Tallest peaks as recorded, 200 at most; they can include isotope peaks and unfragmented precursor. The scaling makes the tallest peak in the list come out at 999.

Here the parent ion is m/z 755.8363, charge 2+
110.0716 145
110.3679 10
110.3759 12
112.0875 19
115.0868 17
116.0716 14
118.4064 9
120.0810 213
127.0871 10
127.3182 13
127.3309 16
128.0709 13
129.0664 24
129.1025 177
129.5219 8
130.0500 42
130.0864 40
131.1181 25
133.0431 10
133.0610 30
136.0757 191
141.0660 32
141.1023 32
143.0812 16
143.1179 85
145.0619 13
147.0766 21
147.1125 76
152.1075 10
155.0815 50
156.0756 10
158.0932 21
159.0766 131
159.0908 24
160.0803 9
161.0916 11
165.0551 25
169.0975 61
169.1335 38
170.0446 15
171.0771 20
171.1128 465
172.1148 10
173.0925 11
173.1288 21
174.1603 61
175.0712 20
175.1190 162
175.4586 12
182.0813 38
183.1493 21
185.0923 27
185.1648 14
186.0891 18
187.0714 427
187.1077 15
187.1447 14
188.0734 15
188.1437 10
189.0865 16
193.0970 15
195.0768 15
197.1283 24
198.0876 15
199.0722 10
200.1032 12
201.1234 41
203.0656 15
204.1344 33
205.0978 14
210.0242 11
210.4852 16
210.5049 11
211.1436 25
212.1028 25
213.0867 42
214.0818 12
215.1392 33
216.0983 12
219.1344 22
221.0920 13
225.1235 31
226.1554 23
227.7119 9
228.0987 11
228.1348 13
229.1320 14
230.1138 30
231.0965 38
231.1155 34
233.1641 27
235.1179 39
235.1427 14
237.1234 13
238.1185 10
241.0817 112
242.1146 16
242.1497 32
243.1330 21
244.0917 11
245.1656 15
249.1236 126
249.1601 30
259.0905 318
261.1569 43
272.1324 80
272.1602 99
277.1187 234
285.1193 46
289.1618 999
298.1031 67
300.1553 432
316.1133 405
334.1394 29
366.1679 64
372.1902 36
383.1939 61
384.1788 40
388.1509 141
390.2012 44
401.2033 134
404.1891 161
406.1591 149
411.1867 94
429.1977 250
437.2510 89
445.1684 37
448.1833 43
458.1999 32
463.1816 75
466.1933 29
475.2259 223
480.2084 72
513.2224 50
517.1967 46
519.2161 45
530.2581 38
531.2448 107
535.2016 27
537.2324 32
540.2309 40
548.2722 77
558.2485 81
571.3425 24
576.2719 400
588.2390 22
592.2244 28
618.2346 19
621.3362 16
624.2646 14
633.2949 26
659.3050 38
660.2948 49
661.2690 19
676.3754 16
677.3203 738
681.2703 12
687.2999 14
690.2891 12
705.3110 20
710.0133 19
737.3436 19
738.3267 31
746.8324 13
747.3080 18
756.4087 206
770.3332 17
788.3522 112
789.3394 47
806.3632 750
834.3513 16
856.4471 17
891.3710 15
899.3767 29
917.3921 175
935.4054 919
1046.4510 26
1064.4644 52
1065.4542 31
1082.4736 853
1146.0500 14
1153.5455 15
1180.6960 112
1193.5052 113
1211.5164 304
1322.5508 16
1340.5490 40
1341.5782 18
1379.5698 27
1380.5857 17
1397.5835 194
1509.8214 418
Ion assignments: y1 175.1190; y2 289.1618; y3 404.1891; y4 475.2259; y6 677.3203; y7 806.3632; y9 1082.4736; y10 1211.5164; y11 1340.5490; y12 1397.5835; b2 171.1128; b3 300.1553; b4 429.1977; b5 576.2719; b6 705.3110; b7 834.3513; b8 935.4054; y1-NH3 158.0932; y2-NH3 272.1324; y4-NH3 458.1999; y6-H2O 659.3050; y6-NH3 660.2948; y7-H2O 788.3522; y7-NH3 789.3394; y9-H2O 1064.4644; y9-NH3 1065.4542; y10-H2O 1193.5052; y11-H2O 1322.5508; y12-H2O 1379.5698; y12-H2O²⁺ 690.2891; b4-H2O 411.1867; b6-H2O 687.2999; b8-H2O 917.3921; a2 143.1179; a3 272.1602; a4 401.2033; a5 548.2722; precursor-H2O²⁺ 746.8324; internal TA-H2O 155.0815; internal GE-CO 159.0766; internal TA 173.0925; internal GE 187.0714; internal ET-H2O 213.0867; internal ET 231.0965; internal EE-H2O 241.0817; internal EF-CO 249.1236; internal EE 259.0905; internal EF 277.1187; internal GEE-H2O 298.1031; internal GEE 316.1133; internal EEF-H2O 388.1509; internal EEF 406.1591; internal GEEF 463.1816; internal EEFE 535.2016; imm R-NH3 112.0875; imm F 120.0810; internal GE-CO isotope 160.0803; b2 isotope 172.1148; internal GE isotope 188.0734
Interpretation: LGEEFEETTADNR (very strong)
Modifications: none | Theoretical neutral mass: 1509.6583 Da | Intensity explained: 71% | Bond coverage: 12 of 12

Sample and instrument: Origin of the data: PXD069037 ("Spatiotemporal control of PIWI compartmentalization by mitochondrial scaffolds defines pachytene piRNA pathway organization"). Sample from Mus musculus. Experimental condition: material: testis; genotype: wild type; time: adult; extract: immunoprecipitate. The protein sample was treated with trypsin for digestion. Instrument = Q Exactive. Fragment m/z values are singly charged equivalents where a charge could be assigned, and as recorded otherwise.